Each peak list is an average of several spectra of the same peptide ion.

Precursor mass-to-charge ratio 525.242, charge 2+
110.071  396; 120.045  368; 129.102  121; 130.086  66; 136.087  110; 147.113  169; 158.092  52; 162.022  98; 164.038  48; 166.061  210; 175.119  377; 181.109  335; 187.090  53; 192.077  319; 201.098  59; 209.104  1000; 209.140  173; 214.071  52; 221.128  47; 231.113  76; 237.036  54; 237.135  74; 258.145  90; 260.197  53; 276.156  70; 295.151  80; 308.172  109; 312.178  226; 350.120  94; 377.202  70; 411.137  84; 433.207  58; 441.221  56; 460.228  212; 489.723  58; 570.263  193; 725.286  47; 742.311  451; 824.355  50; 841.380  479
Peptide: AHVGDEEHR
Est. probability: 99%
Not ruled out: none in contention
Mods: none; Formula: C42H64N16O16; Calculated mass: 1048.4686 Da; Intensity explained: 62%; Bonds covered: 7 of 8; Protein match: Protein HemY (hemY, P0ACB7); Position in protein: 216-224
Interpreted peaks: 110.071 -> imm. H | 158.092 -> y1-NH3 | 175.119 -> y1 | 181.109 -> a2 | 209.104 -> b2 | 209.140 -> int HV-CO | 237.135 -> int HV | 295.151 -> y2-NH3 | 308.172 -> b3 | 312.178 -> y2 | 441.221 -> y3 | 489.723 -> y8++ | 570.263 -> y4 | 725.286 -> y6-NH3 | 742.311 -> y6 | 824.355 -> y7-NH3 | 841.380 -> y7

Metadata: Organism of origin: Escherichia coli. Fragmented by HCD.